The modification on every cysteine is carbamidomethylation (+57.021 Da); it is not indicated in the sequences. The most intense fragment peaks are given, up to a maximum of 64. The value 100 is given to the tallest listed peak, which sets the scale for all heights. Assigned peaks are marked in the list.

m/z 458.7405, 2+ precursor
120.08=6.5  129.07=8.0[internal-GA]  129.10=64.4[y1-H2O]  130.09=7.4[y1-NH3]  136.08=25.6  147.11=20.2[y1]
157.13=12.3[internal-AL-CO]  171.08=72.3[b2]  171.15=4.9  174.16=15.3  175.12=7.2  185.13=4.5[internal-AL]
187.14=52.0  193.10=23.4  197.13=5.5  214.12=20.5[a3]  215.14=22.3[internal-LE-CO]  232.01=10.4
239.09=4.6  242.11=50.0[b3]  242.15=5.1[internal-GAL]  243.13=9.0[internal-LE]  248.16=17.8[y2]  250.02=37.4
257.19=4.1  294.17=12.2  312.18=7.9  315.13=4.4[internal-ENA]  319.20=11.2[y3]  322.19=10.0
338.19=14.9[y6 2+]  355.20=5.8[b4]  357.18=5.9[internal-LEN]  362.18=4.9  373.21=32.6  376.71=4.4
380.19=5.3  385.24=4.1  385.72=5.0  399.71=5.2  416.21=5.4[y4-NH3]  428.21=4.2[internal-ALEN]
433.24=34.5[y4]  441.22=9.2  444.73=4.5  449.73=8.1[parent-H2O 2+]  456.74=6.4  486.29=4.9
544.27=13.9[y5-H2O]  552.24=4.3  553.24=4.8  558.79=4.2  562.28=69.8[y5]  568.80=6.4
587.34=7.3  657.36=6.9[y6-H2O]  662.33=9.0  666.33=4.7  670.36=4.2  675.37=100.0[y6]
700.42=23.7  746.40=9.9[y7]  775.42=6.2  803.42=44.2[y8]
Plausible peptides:
  [Acetyl]-AGALENATK	almost certain
Mods: acetylation on the N-terminus | Chemical formula: C38H65N11O15 | Monoisotopic mass: 915.4662 Da | Precursor mass error: +0.3 ppm | Backbone bonds with an ion: 8 of 8 | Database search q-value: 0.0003 | Protein match: V-type proton ATPase catalytic subunit A (TFP1, Q5AJB1) | Neutral mass: 915.466 Da | Residues whose order the peaks leave open: none

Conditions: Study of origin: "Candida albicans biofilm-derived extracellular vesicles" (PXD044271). Derived from Candida albicans. Sample details: strain: SC5314; material: biofilm-derived extracellular vesicles; medium: RPMI 1640 with HEPES; time: 48 h biofilm growth. The peptides result from digestion with trypsin. Run on Q Exactive HF.